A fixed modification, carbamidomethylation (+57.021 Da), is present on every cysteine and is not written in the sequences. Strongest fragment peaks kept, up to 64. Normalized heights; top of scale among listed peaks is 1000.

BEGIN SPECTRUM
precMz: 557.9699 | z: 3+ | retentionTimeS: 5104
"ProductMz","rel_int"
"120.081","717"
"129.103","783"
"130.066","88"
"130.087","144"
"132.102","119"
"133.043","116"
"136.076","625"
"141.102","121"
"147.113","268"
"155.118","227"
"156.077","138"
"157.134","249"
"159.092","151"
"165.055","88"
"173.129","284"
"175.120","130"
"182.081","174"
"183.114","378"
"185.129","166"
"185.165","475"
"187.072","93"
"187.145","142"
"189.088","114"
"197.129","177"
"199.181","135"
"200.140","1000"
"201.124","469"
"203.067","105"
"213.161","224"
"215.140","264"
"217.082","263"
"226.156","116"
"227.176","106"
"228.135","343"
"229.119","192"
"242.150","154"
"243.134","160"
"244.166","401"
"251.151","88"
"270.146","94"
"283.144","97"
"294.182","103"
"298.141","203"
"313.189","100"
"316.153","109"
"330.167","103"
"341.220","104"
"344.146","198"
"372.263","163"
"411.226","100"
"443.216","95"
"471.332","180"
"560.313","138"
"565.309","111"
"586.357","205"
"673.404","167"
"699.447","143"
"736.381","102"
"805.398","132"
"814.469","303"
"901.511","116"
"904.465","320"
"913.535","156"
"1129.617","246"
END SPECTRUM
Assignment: NLDSISEVDLDVKPK (0.99)
Modified residues: none | Chemical formula: C72H122N18O27 | Calculated monoisotopic mass: 1670.8727 Da | Explained intensity: 39% | Neutral mass: 1670.888 Da | Order not fixed by the main ion series: N1-L2, D3-I5, S6-E7
Peaks accounted for: 129.103 is y1-H2O | 130.087 is y1-NH3 | 147.113 is y1 | 200.140 is a2 | 226.156 is y2-H2O | 228.135 is b2 | 244.166 is y2 | 298.141 is int(LDS-H2O) | 316.153 is int(LDS) | 330.167 is int(ISE) | 341.220 is y6-H2O(2+) | 344.146 is int(EVD) | 372.263 is y3 | 443.216 is int(VDLD) | 471.332 is y4 | 565.309 is y10(2+) | 586.357 is y5 | 699.447 is y6 | 814.469 is y7 | 913.535 is y8 | 1129.617 is y10

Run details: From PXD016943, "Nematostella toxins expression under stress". The sample comes from Nematostella vectensis. Sample conditions: material: whole polyps (3 females pooled); strain: North Carolina population; treatment: control (20 °C, normal conditions). The sample was digested using trypsin. Instrument: Q Exactive, HCD.